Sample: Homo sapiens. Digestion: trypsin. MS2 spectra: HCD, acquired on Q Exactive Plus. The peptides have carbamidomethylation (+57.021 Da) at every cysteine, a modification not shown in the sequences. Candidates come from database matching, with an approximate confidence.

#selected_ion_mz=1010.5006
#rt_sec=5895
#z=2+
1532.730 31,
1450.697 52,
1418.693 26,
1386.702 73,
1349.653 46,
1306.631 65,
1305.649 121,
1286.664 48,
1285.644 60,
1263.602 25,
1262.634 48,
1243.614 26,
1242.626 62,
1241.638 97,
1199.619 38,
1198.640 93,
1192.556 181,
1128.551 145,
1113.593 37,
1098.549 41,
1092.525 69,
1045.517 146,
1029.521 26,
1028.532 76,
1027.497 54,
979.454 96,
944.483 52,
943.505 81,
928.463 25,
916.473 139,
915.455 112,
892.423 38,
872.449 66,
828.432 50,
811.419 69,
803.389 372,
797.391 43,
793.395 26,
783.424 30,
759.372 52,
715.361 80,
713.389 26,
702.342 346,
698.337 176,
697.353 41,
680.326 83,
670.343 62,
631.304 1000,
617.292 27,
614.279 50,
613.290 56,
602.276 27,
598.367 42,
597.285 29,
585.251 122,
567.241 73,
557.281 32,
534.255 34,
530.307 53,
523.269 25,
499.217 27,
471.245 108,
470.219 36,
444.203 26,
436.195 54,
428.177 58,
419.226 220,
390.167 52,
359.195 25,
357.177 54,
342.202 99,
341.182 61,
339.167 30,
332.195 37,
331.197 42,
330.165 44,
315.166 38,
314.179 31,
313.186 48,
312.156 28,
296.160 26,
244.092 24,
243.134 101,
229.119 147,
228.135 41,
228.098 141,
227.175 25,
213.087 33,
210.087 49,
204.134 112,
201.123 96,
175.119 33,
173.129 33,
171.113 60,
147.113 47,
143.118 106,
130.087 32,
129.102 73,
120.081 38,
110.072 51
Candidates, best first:
#1 GTSLENLIM[Oxidation]EITAPDSQGK (secure, 99%)
PTMs: oxidation on M9
Matched intensity: 63%
Backbone bonds with an ion: 14 of 18
Species: Homo sapiens
Measured neutral mass: 2018.987 Da
Residues the ladder does not order: G1-L4, E5-N6
Assignments: 147.113 [y1], 204.134 [y2], 332.195 [y3], 419.226 [y4], 534.255 [y5], 631.304 [y6], 702.342 [y7], 803.389 [y8], 916.473 [y9], 1045.517 [y10], 523.269 [y10²⁺], 1192.556 [y11], 1305.649 [y12], 1418.693 [y13], 359.195 [b4], 602.276 [b6], 715.361 [b7], 828.432 [b8], 129.102 [y1-H2O], 130.087 [y1-NH3], 315.166 [y3-NH3], 613.290 [y6-H2O], 614.279 [y6-NH3], 1027.497 [y10-H2O], 1128.551 [y11-CH4SO], 1241.638 [y12-CH4SO], 228.098 [b3-H2O], 341.182 [b4-H2O], 470.219 [b5-H2O], 585.251 [b6-NH3], 697.353 [b7-H2O], 698.337 [b7-NH3], 811.419 [b8-NH3], 1199.619 [b11-H2O], 331.197 [a4], 173.129 [internal-SL-CO], 201.123 [internal-SL], 213.087 [internal-PD], 227.175 [internal-LI], 228.135 [internal-NL], 243.134 [internal-LE], 244.092 [internal-EN], 312.156 [internal-SLE-H2O], 330.165 [internal-SLE], 339.167 [internal-LEN-H2O], 357.177 [internal-LEN], 390.167 [internal-IM[Oxidation]E], 428.177 [internal-PDSQ]